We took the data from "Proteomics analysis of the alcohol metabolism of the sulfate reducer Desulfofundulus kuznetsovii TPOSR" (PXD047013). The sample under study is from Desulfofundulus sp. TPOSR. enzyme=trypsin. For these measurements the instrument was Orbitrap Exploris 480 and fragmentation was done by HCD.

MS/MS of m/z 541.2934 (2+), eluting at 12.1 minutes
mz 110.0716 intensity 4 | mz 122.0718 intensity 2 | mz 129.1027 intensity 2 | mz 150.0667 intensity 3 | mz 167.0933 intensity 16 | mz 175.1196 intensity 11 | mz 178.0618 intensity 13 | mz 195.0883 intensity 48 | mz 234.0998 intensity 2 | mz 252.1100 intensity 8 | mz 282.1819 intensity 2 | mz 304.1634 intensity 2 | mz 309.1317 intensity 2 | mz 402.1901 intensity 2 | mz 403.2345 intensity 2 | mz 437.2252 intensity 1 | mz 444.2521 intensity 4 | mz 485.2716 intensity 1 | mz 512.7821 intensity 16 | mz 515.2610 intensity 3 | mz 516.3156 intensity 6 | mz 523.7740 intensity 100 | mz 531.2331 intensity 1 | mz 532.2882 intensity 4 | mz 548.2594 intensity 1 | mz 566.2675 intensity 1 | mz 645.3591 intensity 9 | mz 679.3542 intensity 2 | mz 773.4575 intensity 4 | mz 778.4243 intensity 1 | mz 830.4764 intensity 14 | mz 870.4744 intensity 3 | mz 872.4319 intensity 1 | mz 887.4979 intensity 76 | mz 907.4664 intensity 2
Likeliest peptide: GHGGKEIVER
Reliability: 0.99
Molecular formula: C45H76N16O15
Monoisotopic mass: 1080.5676 Da
Precursor error: +4.3 ppm
Share of listed intensity explained: 65%
Protein: sulfate adenylyltransferase (SAMN02745219_03055, A0A1M6L4S9)
Residues the ladder does not order: none
Identified fragments:
887.4979 y8
195.0883 b2
167.0933 a2
512.7821 y9^2+
830.4764 y7
175.1196 y1
645.3591 y5
252.1100 b3
516.3156 y4
444.2521 y8^2+
110.0716 imm H
773.4575 y6
532.2882 precursor-H2O^2+
870.4744 y8-NH3
403.2345 y3
309.1317 b4
234.0998 b3-H2O
907.4664 b9
679.3542 b7
304.1634 y2
548.2594 b6-H2O
566.2675 b6
437.2252 b5
778.4243 b8